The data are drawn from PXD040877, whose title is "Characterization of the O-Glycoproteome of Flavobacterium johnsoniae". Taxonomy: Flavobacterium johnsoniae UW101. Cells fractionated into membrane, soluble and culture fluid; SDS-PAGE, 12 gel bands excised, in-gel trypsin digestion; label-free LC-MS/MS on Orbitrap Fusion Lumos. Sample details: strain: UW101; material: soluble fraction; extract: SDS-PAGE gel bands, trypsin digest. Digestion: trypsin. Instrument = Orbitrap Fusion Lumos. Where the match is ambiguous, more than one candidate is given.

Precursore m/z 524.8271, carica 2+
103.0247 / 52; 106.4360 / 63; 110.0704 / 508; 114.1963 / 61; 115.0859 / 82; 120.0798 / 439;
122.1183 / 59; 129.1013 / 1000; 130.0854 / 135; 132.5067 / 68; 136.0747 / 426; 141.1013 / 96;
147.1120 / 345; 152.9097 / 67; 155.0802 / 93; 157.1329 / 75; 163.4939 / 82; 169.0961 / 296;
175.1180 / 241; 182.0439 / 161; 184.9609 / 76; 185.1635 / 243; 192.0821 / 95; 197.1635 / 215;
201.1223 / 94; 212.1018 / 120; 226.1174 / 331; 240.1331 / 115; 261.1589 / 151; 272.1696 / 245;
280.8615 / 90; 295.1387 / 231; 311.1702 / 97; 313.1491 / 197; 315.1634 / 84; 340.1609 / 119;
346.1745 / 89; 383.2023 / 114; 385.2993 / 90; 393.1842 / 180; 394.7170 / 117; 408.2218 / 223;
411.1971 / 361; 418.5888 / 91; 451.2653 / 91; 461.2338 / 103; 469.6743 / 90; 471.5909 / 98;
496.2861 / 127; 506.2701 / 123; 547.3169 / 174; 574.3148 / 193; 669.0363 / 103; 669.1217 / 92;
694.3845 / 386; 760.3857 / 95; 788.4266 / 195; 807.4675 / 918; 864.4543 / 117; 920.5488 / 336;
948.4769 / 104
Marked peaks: 175.1180 is y1, 547.3169 is y5, 694.3845 is y6, 807.4675 is y7, 920.5488 is y8, 120.0798 is imm F
ID: KILFLTGTR
Estimated probability: 99%
Error: -4.2 ppm
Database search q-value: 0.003
Species: Flavobacterium johnsoniae
Precursor neutral mass: 1047.640 Da
Order not shown by the fragments: L5-T8